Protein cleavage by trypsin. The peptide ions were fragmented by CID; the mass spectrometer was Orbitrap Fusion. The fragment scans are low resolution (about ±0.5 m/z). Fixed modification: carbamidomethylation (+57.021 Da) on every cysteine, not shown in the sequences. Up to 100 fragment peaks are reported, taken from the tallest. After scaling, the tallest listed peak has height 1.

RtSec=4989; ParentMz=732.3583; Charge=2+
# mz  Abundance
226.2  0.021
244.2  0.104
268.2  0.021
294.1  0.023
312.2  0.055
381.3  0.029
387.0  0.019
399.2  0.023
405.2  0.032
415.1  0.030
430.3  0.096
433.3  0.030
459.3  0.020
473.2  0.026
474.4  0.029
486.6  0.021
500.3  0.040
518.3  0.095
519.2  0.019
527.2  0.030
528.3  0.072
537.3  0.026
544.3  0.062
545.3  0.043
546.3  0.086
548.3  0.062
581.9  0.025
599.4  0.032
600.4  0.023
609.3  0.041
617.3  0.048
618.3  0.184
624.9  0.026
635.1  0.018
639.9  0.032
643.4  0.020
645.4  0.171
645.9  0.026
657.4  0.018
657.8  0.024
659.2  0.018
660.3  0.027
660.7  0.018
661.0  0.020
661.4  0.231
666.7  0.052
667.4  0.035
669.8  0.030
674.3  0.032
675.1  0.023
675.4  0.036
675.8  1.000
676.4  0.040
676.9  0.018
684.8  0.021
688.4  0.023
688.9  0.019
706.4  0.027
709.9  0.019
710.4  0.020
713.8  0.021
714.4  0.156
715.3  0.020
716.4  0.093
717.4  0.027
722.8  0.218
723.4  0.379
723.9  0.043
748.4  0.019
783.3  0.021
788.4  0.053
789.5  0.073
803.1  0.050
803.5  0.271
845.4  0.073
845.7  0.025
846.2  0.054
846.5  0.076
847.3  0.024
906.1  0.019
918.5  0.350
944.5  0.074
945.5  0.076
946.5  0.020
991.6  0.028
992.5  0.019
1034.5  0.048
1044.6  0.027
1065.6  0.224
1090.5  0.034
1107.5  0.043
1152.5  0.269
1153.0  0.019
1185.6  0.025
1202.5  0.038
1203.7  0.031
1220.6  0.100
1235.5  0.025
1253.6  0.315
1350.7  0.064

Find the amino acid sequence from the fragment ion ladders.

The precursor sits at m/z 732.3583 with charge 2+, so the neutral mass is 1462.702 Da.

y-ion ladder, read starting at the C-terminus, from H2O plus a proton (19.018):
y2 244.2: +225.2 = possibly K/Q + P (order not shown)
y3 430.3: +186.1 = W
y4 544.3: +114.0 = N
y5 645.4: +101.1 = T
y6 716.4: +71.0 = A
y7 803.5: +87.1 = S
y8 918.5: +115.0 = D
y9 1065.6: +147.1 = F
y10 1152.5: +86.9 = S
y11 1253.6: +101.1 = T
y12 1350.7: +97.1 = P
Final y -> MH+: 113.0 = L/I

The b-ion series, read from the N-terminus, with a start of 1.007 (one proton):
b(n) 312.2: +311.2 = an open gap
b(n) 399.2: +87.0 = S
b(n) 546.3: +147.1 = F
b(n) 661.4: +115.1 = D
b(n) 748.4: +87.0 = S
b(n) 1034.5: +286.1 = an open gap
b(n) 1220.6: +186.1 = W
Whole peptide (MH+, less water) minus the last b ion: 225.1 = possibly K/Q + P (order not shown)

Putting the steps together: LPTSFDSATNW<gap 225.2>. This is not a full sequence. L is written for L/I.

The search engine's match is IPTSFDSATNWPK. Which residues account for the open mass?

225.2 = PK (calculated 225.148)
The peptide's calculated mass is 1462.709 Da.

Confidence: very high, 99%
Assigned peaks:
675.8,y12(2+)
723.4,p-H2O(2+)
918.5,y8
1253.6,y11
803.5,y7
1152.5,y10
661.4,b6
1065.6,y9
618.3,y11-H2O(2+)
645.4,y5
244.2,y2
1220.6,b11
430.3,y3
518.3,a5
716.4,y6
546.3,b5
528.3,b5-H2O
1350.7,y12
544.3,y4
312.2,b3
1034.5,b10
1202.5,b11-H2O
381.3,b4-H2O
717.4,y6 13C
294.1,b3-H2O
399.2,b4
226.2,y2-H2O
643.4,b6-H2O
748.4,b7